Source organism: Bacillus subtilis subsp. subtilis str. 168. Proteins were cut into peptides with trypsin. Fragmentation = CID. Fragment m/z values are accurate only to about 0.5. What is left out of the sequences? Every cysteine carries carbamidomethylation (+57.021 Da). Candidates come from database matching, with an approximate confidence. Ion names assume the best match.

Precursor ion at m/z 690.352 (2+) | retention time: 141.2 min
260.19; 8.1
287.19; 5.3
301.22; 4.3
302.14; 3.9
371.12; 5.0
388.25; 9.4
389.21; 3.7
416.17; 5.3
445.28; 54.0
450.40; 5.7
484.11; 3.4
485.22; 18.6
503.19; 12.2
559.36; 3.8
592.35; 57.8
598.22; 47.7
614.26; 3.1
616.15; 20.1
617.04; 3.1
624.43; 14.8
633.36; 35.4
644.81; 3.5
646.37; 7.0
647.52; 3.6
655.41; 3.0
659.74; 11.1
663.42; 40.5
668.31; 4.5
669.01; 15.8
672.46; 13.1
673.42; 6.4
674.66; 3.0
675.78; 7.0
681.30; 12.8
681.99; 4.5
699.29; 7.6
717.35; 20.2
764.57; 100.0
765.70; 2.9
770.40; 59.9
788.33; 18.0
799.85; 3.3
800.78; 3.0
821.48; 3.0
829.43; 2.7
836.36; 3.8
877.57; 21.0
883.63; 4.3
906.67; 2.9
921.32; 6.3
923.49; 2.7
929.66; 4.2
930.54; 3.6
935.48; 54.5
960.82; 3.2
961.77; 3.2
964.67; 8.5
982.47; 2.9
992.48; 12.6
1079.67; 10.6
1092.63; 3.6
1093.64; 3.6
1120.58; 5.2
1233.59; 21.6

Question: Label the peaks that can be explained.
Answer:
y(2) +LK 260.19
y(3) +Q 388.25
y(4) +G 445.28
y(5) +F 592.35
y(6) +A 663.42
y(7) +T 764.57
y(8) +I 877.57
y(9) +S 964.67
y(10) +D 1079.67
y(11)++ +W 633.36
b(2) +[+43.0058]-AW 301.22
b(3) +D 416.17
b(4) +S 503.19
b(5) +I 616.15
b(6) +T 717.35
b(7) +A 788.33
b(8) +F 935.48
b(9) +G 992.48
b(10) +Q 1120.58
b(11) +L 1233.59
y(6)-NH3 646.37
y(11)-H2O++ 624.43
b(4)-H2O 485.22
b(5)-H2O 598.22
b(6)-H2O 699.29
b(7)-H2O 770.40
parent-H2O++ 681.30
b(5) isotope 617.04
y(6)-NH3 isotope 647.52
y(7) isotope 765.70

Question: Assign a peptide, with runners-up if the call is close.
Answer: [+43.0058]-AWDSITAFGQLK (prob. 0.90)

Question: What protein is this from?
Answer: Methionine--tRNA ligase (metG, P37465), residues 498 to 509.

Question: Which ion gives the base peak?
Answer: m/z 764.57 is identified as y(7), representing the last 7 residues (TAFGQLK), charge 1+.

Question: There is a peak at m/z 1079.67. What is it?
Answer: Peak at m/z 1079.67, assigned y(10): the last 10 residues (DSITAFGQLK), charge 1+.

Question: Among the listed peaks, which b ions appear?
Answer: b2, b3, b4, b5, b6, b7, b8, b9, b10 and b11.